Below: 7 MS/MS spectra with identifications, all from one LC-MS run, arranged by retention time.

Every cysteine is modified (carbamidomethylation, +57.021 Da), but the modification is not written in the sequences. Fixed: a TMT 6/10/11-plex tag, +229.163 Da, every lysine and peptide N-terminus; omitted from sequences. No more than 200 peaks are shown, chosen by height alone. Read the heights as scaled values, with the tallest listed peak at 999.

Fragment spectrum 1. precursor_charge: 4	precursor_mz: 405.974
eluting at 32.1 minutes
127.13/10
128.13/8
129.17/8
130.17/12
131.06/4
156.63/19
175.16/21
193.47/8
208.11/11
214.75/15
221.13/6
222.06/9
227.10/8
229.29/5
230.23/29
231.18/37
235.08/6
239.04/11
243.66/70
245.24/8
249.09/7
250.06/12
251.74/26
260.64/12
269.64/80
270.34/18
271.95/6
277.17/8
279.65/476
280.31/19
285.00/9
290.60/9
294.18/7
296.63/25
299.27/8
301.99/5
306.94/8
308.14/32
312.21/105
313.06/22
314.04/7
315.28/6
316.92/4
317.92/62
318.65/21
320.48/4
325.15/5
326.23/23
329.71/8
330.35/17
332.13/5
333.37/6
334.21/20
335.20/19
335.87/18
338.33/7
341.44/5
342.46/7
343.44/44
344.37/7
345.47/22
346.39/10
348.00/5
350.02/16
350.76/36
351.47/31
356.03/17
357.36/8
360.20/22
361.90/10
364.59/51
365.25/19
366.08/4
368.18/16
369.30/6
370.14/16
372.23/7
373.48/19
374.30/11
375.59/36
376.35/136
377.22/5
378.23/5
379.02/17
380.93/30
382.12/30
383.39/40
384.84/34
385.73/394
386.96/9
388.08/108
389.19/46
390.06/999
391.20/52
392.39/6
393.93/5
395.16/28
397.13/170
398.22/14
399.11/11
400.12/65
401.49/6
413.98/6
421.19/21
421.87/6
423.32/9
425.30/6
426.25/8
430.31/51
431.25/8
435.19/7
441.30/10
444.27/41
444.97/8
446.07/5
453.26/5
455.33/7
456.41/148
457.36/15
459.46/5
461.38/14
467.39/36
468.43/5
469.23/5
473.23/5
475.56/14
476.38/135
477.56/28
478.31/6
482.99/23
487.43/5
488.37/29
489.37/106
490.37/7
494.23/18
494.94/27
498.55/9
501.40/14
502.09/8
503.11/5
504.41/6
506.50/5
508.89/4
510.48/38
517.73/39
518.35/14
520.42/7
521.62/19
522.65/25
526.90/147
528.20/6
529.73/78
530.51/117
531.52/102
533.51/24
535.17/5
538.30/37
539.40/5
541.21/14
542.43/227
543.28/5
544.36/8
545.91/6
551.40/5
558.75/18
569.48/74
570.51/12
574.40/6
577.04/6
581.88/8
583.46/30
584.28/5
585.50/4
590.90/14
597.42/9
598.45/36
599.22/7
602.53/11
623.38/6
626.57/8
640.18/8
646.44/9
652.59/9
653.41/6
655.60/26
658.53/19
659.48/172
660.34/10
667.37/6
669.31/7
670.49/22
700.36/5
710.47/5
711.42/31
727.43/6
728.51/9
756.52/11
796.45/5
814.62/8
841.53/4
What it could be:
1. LILTHM(+15.99)EPEHR - 0.99
Protein: TELO2-interacting protein 2 (TTI2, Q6NXR4)
Annotated peaks: 175.16 y1, 312.21 y2, 538.30 y4, 269.64 y4++, 476.38 y7++, 526.90 y8++, 583.46 y9++, 343.44 b1, 456.41 b2, 569.48 b3, 670.49 b4, 542.43 b7++, 457.36 b2 iso1, 539.40 y4 iso1, 570.51 b3 iso1

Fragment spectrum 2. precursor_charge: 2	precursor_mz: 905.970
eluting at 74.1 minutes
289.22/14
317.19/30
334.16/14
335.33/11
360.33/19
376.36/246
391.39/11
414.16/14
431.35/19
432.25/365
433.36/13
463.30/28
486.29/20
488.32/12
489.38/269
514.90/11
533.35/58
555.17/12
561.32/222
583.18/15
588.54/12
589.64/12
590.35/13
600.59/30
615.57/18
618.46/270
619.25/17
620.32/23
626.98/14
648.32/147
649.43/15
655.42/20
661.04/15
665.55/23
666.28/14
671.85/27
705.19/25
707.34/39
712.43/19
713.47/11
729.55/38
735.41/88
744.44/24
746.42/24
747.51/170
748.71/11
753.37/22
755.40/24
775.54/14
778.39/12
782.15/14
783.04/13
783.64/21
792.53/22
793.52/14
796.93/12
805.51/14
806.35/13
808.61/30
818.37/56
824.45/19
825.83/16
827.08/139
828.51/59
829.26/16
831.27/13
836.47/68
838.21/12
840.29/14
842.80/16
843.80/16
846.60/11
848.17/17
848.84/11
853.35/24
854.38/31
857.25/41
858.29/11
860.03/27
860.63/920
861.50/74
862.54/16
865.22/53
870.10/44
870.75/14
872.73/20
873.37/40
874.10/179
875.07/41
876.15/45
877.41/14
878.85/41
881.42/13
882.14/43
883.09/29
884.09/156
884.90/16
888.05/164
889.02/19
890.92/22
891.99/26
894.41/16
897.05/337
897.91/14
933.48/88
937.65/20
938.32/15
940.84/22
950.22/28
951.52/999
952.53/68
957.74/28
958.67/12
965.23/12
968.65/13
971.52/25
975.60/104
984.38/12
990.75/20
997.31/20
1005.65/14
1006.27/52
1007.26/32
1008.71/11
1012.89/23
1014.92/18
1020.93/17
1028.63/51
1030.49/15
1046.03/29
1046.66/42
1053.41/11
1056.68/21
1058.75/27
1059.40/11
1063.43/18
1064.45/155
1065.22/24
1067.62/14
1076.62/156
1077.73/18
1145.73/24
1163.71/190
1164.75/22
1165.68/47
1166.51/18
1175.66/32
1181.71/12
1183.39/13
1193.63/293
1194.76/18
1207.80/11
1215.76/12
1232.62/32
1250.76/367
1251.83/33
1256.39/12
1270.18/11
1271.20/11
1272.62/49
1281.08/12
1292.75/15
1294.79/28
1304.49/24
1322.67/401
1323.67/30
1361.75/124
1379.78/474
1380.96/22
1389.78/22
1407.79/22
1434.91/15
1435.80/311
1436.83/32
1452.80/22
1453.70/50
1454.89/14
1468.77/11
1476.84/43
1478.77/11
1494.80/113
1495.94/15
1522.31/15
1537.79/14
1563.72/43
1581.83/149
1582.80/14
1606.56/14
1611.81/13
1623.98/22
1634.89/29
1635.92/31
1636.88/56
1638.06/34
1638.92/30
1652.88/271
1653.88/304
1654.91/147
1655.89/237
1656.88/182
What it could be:
1. SDESSTDLEELK - 0.99
Protein: Protein spire homolog 1 (SPIRE1, Q08AE8)
Annotated peaks: 376.36 y1, 489.38 y2, 618.46 y3, 747.51 y4, 860.63 y5, 975.60 y6, 1076.62 y7, 1163.71 y8, 1250.76 y9, 1379.78 y10, 1494.80 y11, 317.19 b1, 432.25 b2, 561.32 b3, 648.32 b4, 735.41 b5, 836.47 b6, 951.52 b7, 1064.45 b8, 1193.63 b9, 1322.67 b10, 1435.80 b11, 729.55 y4-H2O, 1058.75 y7-H2O, 1145.73 y8-H2O, 1361.75 y10-H2O, 1476.84 y11-H2O, 818.37 b6-H2O, 933.48 b7-H2O, 1175.66 b9-H2O, 533.35 a3, 620.32 a4, 707.34 a5, 1407.79 a11, 897.05 parent-H2O++, 433.36 b2 iso1, 649.43 b4 iso1, 748.71 y4 iso1, 861.50 y5 iso1, 952.53 b7 iso1, 1077.73 y7 iso1, 1164.75 y8 iso1, 1194.76 b9 iso1, 1251.83 y9 iso1, 1323.67 b10 iso1, 1380.96 y10 iso1, 1436.83 b11 iso1, 1495.94 y11 iso1

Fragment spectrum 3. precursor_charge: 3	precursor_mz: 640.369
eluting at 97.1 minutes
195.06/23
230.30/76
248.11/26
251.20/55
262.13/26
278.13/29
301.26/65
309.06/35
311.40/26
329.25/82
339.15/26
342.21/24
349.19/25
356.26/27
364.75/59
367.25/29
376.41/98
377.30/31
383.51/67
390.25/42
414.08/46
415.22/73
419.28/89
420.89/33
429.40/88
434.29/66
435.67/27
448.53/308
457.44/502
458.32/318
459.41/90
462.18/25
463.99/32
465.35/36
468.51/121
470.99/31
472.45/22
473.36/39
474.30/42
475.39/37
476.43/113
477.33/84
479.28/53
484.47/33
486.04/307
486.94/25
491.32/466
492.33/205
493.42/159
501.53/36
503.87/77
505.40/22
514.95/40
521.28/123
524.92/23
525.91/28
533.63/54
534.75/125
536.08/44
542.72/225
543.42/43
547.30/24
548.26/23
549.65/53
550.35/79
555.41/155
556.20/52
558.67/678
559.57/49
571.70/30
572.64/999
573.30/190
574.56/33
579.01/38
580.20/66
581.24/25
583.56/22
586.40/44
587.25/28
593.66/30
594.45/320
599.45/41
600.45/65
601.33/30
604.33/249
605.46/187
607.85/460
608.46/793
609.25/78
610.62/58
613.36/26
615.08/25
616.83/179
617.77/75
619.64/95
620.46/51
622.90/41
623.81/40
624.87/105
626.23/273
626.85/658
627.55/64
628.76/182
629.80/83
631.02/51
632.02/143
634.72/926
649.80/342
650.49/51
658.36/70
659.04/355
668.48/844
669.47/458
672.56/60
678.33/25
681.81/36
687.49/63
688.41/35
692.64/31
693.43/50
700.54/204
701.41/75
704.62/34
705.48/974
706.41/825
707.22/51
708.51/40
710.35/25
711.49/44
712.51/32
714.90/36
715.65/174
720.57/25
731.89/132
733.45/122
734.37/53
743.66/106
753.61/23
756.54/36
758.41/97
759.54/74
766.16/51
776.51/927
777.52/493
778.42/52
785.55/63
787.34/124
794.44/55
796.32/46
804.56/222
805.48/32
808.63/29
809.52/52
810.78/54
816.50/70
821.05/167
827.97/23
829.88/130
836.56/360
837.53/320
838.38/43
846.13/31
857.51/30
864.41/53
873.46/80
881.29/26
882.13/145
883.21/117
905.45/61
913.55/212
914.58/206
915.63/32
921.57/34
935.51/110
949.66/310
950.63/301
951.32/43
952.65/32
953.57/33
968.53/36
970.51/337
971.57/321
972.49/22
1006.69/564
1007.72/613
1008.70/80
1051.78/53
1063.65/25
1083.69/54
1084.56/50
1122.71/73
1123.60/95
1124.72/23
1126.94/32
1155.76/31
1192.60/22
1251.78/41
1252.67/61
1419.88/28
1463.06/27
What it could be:
1. VEPIPAIGHATLGTASR - 0.99
Protein: Forkhead box protein K2 (FOXK2, Q01167)
Annotated peaks: 262.13 y2, 434.29 y4, 491.32 y5, 604.33 y6, 705.48 y7, 776.51 y8, 913.55 y9, 457.44 y9++, 970.51 y10, 486.04 y10++, 1083.69 y11, 542.72 y11++, 1251.78 y13, 626.23 y13++, 731.89 y15++, 329.25 b1, 555.41 b3, 668.48 b4, 836.56 b6, 949.66 b7, 1006.69 b8, 572.64 b9++, 607.85 b10++, 743.66 b13++, 829.88 b15++, 873.46 b16++, 586.40 y6-H2O, 301.26 a1, 634.72 parent-H2O+++, 492.33 y5 iso1, 669.47 b4 iso1, 777.52 y8 iso1

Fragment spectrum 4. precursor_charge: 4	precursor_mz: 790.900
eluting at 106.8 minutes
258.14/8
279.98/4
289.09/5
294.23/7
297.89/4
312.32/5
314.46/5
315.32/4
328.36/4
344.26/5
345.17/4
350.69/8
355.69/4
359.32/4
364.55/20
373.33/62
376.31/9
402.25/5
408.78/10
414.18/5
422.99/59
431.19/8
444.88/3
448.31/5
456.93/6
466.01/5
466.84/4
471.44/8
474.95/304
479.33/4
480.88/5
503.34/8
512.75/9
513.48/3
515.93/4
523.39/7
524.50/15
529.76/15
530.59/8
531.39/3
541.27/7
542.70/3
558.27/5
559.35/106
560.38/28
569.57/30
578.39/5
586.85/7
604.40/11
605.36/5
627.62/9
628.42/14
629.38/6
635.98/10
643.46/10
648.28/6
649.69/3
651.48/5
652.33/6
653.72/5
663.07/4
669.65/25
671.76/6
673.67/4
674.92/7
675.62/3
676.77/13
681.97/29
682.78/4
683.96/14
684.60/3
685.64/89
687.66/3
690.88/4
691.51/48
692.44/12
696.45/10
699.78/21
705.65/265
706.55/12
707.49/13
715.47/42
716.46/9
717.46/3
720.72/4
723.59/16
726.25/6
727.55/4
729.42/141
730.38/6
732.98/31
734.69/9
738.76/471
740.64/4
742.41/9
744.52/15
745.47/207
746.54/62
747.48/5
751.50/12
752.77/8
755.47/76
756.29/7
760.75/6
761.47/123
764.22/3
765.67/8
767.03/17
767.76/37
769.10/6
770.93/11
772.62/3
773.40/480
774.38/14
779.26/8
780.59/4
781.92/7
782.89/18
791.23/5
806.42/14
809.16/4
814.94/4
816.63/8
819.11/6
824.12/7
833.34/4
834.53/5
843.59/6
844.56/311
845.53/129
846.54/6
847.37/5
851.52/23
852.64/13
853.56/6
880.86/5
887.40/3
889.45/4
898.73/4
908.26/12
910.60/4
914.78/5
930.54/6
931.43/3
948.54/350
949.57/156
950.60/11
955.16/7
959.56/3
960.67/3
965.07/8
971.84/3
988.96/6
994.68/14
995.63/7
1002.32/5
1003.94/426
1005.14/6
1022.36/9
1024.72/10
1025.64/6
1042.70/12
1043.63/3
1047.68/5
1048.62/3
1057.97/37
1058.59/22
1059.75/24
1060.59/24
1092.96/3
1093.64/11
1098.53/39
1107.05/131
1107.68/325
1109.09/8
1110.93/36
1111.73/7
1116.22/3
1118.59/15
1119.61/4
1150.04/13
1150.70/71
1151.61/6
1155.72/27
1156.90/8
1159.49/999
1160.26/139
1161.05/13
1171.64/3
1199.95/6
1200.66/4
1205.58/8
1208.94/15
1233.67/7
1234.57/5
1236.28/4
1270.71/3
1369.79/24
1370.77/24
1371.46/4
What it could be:
1. NSQWVPTLPNSSHHLDAVPCSTTINR - 0.99
Protein: SWI/SNF-related matrix-associated actin-dependent regulator of chromatin subfamily B member 1 (SMARCB1, Q12824)
Annotated peaks: 691.51 y6, 851.52 y7, 948.54 y8, 474.95 y8++, 1003.94 y18++, 1159.49 y21++, 773.40 y21+++, 559.35 b3, 745.47 b4, 844.56 b5, 1155.72 b8, 705.65 b17+++, 1107.05 b18++, 738.76 b18+++, 560.38 b3 iso1, 692.44 y6 iso1, 746.54 b4 iso1, 845.53 b5 iso1, 852.64 y7 iso1, 949.57 y8 iso1, 1156.90 b8 iso1

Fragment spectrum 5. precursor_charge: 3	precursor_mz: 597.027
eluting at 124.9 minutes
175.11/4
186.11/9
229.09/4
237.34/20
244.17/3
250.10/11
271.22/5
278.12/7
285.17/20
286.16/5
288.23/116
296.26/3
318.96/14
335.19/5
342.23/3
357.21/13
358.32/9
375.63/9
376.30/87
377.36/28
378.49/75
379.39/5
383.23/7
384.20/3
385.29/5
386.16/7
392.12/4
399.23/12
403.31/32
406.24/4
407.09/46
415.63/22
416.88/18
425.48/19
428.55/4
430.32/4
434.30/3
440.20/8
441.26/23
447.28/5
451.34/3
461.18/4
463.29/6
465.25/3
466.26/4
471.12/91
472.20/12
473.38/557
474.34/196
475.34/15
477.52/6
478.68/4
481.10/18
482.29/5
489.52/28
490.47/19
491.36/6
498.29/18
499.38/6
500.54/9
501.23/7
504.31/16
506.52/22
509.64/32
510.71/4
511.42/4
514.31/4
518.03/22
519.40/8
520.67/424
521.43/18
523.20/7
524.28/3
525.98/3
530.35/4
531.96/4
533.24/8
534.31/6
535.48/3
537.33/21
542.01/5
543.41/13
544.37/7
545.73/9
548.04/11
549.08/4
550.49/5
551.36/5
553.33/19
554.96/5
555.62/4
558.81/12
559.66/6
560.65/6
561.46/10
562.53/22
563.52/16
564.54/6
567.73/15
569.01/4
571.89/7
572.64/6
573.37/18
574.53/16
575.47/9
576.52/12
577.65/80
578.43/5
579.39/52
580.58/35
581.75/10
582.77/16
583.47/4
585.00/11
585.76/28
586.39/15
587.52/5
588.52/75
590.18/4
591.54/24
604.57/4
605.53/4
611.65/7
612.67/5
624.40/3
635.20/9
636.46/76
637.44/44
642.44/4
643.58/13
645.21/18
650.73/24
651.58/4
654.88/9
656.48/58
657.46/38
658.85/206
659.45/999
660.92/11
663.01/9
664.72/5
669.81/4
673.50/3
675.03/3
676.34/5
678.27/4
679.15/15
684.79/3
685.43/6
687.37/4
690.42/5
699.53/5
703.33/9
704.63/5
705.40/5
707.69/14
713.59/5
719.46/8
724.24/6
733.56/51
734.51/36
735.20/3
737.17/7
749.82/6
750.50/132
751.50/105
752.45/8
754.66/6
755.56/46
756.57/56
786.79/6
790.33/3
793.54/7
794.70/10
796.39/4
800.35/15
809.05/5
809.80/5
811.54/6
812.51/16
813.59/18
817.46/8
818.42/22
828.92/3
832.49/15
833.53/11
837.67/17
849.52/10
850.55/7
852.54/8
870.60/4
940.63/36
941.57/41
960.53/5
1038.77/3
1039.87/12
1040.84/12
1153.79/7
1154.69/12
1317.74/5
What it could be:
1. EAIIVGQVNYPK - 0.99
Protein: Myocardin-related transcription factor A (MRTFA, Q969V6)
Annotated peaks: 376.30 y1, 473.38 y2, 636.46 y3, 750.50 y4, 489.52 y6++, 518.03 y7++, 656.48 b4, 755.56 b5, 407.09 b6++, 940.63 b7, 471.12 b7++, 520.67 b8++, 577.65 b9++, 658.85 b10++, 733.56 y4-NH3, 377.36 y1 iso1, 474.34 y2 iso1

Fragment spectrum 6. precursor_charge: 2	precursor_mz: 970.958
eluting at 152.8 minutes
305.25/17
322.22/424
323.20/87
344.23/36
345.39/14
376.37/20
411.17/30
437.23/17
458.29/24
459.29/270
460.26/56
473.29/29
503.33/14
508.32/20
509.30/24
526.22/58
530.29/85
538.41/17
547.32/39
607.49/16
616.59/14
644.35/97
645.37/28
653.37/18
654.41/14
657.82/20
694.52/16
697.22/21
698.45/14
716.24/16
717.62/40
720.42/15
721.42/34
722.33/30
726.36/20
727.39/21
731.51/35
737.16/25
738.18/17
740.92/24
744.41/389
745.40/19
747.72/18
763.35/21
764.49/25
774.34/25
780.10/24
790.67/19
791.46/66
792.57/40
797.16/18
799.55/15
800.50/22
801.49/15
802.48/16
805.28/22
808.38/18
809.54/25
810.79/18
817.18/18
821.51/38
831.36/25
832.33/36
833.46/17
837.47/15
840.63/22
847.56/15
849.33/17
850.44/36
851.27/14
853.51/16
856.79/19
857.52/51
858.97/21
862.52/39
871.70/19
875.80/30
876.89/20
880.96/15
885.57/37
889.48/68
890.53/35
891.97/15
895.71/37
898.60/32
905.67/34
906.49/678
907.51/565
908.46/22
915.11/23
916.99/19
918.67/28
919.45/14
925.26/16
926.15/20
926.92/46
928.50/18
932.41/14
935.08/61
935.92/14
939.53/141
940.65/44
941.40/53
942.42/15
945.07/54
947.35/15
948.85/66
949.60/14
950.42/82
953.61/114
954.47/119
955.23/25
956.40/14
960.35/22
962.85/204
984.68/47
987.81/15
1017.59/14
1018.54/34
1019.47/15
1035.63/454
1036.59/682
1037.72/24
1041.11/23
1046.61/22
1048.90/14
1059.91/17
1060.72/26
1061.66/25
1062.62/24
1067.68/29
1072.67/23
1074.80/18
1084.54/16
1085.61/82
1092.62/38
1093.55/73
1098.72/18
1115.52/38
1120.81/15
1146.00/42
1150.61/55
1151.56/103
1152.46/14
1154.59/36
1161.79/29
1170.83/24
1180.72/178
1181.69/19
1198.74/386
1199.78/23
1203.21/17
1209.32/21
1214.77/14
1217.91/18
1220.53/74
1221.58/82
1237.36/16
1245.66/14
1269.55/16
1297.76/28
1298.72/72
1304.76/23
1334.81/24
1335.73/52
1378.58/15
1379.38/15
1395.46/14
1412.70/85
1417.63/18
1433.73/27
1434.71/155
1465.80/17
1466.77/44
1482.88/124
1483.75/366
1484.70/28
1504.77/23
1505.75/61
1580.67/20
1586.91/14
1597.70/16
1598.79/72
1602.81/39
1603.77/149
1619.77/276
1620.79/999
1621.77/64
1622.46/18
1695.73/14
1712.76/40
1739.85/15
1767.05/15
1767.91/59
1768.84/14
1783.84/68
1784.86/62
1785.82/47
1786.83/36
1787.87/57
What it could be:
1. NDANFDWQNVADFR - 0.99
Protein: Myb/SANT-like DNA-binding domain-containing protein 4 (MSANTD4, Q8NCY6)
Annotated peaks: 322.22 y2, 721.42 y6, 1035.63 y8, 1150.61 y9, 1482.88 y12, 344.23 b1, 459.29 b2, 530.29 b3, 644.35 b4, 791.46 b5, 906.49 b6, 1092.62 b7, 1220.53 b8, 1433.73 b10, 1504.77 b11, 1619.77 b12, 831.36 y7-H2O, 1018.54 y8-NH3, 1580.67 y13-NH3, 774.34 b5-NH3, 889.48 b6-NH3, 1602.81 b12-NH3, 763.35 a5, 962.85 parent-NH3++, 460.26 b2 iso1, 645.37 b4 iso1, 792.57 b5 iso1, 890.53 b6-NH3 iso1, 1019.47 y8-NH3 iso1

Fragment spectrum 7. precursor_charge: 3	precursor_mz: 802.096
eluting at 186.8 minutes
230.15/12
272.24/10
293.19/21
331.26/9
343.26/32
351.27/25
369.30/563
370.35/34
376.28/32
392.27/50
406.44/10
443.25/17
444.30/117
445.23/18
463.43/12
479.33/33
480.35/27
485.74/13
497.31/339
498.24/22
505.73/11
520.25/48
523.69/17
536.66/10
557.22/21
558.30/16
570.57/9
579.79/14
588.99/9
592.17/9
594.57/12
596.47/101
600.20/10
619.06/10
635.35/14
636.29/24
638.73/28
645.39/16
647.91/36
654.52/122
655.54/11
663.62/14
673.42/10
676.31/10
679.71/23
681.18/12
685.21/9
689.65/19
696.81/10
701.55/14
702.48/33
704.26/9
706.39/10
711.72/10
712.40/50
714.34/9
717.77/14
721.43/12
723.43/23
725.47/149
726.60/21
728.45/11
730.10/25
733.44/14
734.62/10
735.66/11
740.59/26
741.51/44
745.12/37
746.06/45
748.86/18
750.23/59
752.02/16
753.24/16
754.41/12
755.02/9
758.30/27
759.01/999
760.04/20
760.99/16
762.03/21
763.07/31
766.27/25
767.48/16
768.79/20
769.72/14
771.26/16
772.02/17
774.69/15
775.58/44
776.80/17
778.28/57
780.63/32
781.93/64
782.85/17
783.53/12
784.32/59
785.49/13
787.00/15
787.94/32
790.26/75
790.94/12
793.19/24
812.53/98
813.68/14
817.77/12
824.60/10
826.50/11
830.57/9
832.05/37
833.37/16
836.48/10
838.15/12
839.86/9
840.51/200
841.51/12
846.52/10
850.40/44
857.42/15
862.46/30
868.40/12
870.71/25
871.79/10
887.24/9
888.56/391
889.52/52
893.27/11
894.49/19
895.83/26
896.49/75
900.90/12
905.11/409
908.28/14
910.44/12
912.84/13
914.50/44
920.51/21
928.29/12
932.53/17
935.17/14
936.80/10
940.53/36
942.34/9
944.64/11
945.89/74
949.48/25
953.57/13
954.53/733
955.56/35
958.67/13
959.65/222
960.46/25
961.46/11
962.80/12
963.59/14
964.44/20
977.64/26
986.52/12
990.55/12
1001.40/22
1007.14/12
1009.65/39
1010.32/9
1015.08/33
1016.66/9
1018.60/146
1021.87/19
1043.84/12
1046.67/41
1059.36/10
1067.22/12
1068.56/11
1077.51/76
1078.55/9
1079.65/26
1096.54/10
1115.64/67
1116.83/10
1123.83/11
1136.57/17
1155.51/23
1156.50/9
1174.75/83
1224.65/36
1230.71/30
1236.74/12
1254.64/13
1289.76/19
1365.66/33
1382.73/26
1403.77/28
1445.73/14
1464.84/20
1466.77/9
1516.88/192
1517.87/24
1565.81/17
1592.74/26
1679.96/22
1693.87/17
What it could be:
1. LTPISAFSQDNIYEVQPPR - 0.99
Protein: Polyphosphoinositide phosphatase (FIG4, Q92562)
Annotated peaks: 369.30 y3, 497.31 y4, 596.47 y5, 725.47 y6, 888.56 y7, 1230.71 y10, 1592.74 y13, 343.26 b1, 444.30 b2, 654.52 b4, 741.51 b5, 812.53 b6, 959.65 b7, 1046.67 b8, 1174.75 b9, 1403.77 b11, 702.48 b11++, 1516.88 b12, 759.01 b12++, 1679.96 b13, 840.51 b13++, 905.11 b14++, 954.53 b15++, 1018.60 b16++, 351.27 y3-H2O, 479.33 y4-H2O, 370.35 y3 iso1, 445.23 b2 iso1, 498.24 y4 iso1, 655.54 b4 iso1, 726.60 y6 iso1, 813.68 b6 iso1, 889.52 y7 iso1, 960.46 b7 iso1, 1517.87 b12 iso1

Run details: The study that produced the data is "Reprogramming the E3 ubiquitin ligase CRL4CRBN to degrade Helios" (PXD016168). organism=Homo sapiens. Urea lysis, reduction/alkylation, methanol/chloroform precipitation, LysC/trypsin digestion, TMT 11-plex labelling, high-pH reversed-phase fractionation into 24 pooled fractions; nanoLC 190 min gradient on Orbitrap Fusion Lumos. Recorded for this sample: run type: fraction series; strain: Jurkat; material: cells; health: T-cell acute lymphoblastic leukemia cell line; time: 4 hours; tmt channels: vehicle (DMSO) x3, ALV1 1 µM, ALV2 1 µM; fraction: 21. Enzyme: trypsin. Instrument: Orbitrap Fusion Lumos (fragmentation by CID). Fragment m/z values are accurate only to about 0.5.